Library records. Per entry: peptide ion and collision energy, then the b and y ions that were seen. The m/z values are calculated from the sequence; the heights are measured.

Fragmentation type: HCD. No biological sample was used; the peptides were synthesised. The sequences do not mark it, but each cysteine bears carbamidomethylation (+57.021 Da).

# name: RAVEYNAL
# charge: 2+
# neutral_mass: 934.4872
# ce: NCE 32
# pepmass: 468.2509
# mz height Annotation
132.102 360 y1
203.139 180 y2
228.146 30 b2
228.632 10 b4++
327.214 200 b3
402.704 70 b7++
456.257 820 b4
619.320 530 b5
733.363 1000 b6
804.400 260 b7

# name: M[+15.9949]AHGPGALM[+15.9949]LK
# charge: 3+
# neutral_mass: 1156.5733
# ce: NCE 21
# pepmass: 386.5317
# mz height Annotation
147.113 80 y1
204.120 10 y3++
207.084 20 b4++
255.610 20 b5++
260.197 140 y2
260.662 350 y4++
284.121 70 b6++
296.180 230 y5++
319.639 80 b7++
356.139 60 b3
373.217 250 y7++
376.181 20 b8++
401.728 110 y8++
407.232 650 y3
413.160 120 b4
449.699 20 b9++
470.258 80 y9++
505.776 260 y10++
520.316 1000 y4
567.234 210 b6
591.353 350 y5
638.271 170 b7
648.375 700 y6
745.428 40 y7
751.356 30 b8
802.449 50 y8

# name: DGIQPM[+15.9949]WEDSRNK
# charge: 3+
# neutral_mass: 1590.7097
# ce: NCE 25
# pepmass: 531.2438
# mz height Annotation
173.056 30 b2
252.648 10 y4++
286.140 120 b3
414.198 30 b4
467.723 20 y7++
504.289 30 y4
541.240 30 y8++
589.767 1000 y9++
619.316 20 y5
653.796 280 y10++
710.338 40 y11++
934.438 20 y7

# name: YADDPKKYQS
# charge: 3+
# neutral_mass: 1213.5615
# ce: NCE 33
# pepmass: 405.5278
# mz height Annotation
106.050 100 y1
234.108 50 y2
235.108 400 b2
350.135 200 b3
375.711 1000 y6++
433.224 20 y7++
465.162 110 b4
490.738 30 y8++
491.237 30 b8++
525.267 190 y4
526.256 180 y9++
653.362 380 y5
750.414 120 y6

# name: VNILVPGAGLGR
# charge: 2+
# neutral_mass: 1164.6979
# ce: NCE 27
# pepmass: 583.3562
# mz height Annotation
214.119 390 b2
314.182 40 y7++
327.203 360 b3
363.716 20 y8++
402.246 10 y4
440.287 300 b4
530.305 20 y6
539.355 100 b5
627.357 1000 y7
726.426 190 y8
839.510 160 y9
952.594 50 y10

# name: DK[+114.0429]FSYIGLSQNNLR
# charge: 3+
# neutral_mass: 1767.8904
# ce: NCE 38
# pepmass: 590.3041
# mz height Annotation
175.119 190 y1
288.203 60 y2
358.172 60 b2
402.246 90 y3
505.241 120 b3
516.289 410 y4
592.273 70 b4
627.312 160 b10++
644.347 380 y5
731.379 1000 y6
755.336 230 b5
844.464 130 y7
901.485 630 y8
925.441 120 b7
1014.569 50 y9

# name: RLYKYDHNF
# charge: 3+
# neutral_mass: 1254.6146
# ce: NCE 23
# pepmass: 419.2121
# mz height Annotation
166.086 280 y1
270.192 70 b2
280.129 140 y2
281.179 50 b4++
348.143 160 y5++
362.711 70 b5++
412.190 30 y6++
417.188 60 y3
420.224 60 b6++
433.256 330 b3
488.754 1000 b7++
532.215 160 y4
545.775 610 b8++
561.351 170 b4
695.278 280 y5
839.441 30 b6